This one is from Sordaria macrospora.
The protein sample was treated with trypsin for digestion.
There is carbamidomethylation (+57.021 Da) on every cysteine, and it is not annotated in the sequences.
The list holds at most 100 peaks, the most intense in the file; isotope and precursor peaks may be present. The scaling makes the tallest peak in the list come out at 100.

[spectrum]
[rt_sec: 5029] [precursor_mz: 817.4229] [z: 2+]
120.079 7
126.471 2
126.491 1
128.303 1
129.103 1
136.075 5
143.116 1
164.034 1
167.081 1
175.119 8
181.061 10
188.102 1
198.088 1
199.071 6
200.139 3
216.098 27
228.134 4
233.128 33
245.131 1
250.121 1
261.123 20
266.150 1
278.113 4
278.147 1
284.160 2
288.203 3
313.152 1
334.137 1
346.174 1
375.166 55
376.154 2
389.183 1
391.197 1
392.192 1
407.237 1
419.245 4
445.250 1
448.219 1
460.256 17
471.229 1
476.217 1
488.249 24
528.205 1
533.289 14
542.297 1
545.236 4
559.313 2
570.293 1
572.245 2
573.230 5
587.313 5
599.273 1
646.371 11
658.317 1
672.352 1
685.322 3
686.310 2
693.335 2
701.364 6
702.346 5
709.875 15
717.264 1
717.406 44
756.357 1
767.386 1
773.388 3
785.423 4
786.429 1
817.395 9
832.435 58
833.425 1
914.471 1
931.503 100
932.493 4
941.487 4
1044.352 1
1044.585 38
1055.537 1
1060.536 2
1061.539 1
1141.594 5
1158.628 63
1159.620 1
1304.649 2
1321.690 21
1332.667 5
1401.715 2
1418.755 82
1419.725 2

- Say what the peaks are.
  {"175.12": "y1 +R", "288.20": "y2 +L", "419.25": "y3 +M", "533.29": "y4 +N", "646.37": "y5 +I", "717.41": "y6 +A", "832.44": "y7 +D", "931.50": "y8 +V", "1044.59": "y9 +I", "1158.63": "y10 +N", "1321.69": "y11 +Y", "1418.76": "y12 +P", "709.88": "y12++", "216.10": "b2 +SQ", "313.15": "b3 +P", "476.22": "b4 +Y", "914.47": "y8-NH3", "1141.59": "y10-NH3", "1401.72": "y12-NH3", "701.36": "y12-NH3++", "198.09": "b2-H2O", "199.07": "b2-NH3", "572.25": "b5-H2O", "573.23": "b5-NH3", "685.32": "b6-H2O", "686.31": "b6-NH3", "188.10": "a2", "448.22": "a4", "200.14": "internal NI-CO", "228.13": "internal NI", "233.13": "internal PY-CO", "245.13": "internal ML", "250.12": "internal YN-CO", "261.12": "internal PY", "278.11": "internal YN", "375.17": "internal PYN", "389.18": "internal QPY", "391.20": "internal YNI", "488.25": "internal PYNI", "702.35": "internal PYNIVD", "136.08": "Imm-Y"}

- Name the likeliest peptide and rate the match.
  SQPYNIVDAINMLR
Conf.: 0.99

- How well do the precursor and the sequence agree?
  The m/z should be 817.4220 in theory, so the error is +1.1 ppm.

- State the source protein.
  MKT1 protein (SMACR_02537, A0A8S8ZSS4), residues 246 to 259.